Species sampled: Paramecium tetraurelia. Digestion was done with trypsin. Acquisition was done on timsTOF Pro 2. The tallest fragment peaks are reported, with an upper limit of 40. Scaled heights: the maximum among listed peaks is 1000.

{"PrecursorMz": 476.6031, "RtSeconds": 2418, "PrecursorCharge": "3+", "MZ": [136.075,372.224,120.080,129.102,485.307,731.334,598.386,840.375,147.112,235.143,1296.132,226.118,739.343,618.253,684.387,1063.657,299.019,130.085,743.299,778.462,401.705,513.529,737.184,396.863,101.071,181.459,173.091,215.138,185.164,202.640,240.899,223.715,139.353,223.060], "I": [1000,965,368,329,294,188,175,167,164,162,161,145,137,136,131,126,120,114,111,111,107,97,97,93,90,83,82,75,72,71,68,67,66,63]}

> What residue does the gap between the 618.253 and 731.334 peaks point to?
Subtraction gives 113.081, which matches the residue mass of leucine or isoleucine (L/I) (113.084).

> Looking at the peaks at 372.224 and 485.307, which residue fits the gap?
The gap is 113.083, which matches leucine or isoleucine (L/I), residue mass 113.084.

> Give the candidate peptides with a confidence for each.
- VC(+57.02)KDDLVILPQK [secure, 99%]

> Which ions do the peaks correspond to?
101.071 is imm Q; 129.102 is y1-18; 130.085 is y1-17; 147.112 is y1; 372.224 is y3; 485.307 is y4; 598.386 is y5; 618.253 is b5; 731.334 is b6

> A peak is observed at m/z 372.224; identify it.
m/z 372.224 represents y3, namely the last 3 residues (PQK), charge 1+.

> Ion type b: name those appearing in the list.
b5 and b6.

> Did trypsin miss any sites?
After K3; 1 in total.